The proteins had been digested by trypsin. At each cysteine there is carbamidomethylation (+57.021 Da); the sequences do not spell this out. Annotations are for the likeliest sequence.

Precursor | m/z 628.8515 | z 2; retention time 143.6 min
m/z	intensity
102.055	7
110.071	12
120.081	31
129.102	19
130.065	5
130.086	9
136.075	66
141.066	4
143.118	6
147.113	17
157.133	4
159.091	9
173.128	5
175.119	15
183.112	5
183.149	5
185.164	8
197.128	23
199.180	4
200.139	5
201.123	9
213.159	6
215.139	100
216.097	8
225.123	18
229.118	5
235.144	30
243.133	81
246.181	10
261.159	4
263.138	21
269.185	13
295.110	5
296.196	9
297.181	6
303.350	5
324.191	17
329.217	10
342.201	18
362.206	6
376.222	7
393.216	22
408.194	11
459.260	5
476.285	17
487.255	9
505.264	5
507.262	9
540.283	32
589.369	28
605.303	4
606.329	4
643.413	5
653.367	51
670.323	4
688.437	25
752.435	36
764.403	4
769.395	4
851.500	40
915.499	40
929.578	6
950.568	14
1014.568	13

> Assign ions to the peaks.
147.113,y(1)
246.181,y(2)
393.216,y(3)
540.283,y(4)
653.367,y(5)
752.435,y(6)
915.499,y(7)
1014.568,y(8)
243.133,b(2)
342.201,b(3)
505.264,b(4)
129.102,y(1)-H2O
130.086,y(1)-NH3
329.217,y(3)-CH4SO
476.285,y(4)-CH4SO
589.369,y(5)-CH4SO
688.437,y(6)-CH4SO
851.500,y(7)-CH4SO
950.568,y(8)-CH4SO
225.123,b(2)-H2O
324.191,b(3)-H2O
487.255,b(4)-H2O
102.055,a(1)
215.139,a(2)
185.164,int. LV-CO
213.159,int. LV
235.144,int. VY-CO
261.159,int. LF
263.138,int. VY
295.110,int. FM[Oxidation]
362.206,int. VYV
376.222,int. LVY
408.194,int. LFM[Oxidation]
507.262,int. VLFM[Oxidation]
120.081,immonium F
136.075,immonium Y

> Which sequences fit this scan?
ELVYVLFM[Oxidation]VK, probability 99%

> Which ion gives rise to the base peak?
For m/z 215.139, the assignment is a(2): the first 2 residues (EL), charge 1+, minus CO.

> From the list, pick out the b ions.
b2, b3 and b4.

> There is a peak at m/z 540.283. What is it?
Peak at m/z 540.283, assigned y(4): the last 4 residues (FMVK), charge 1+.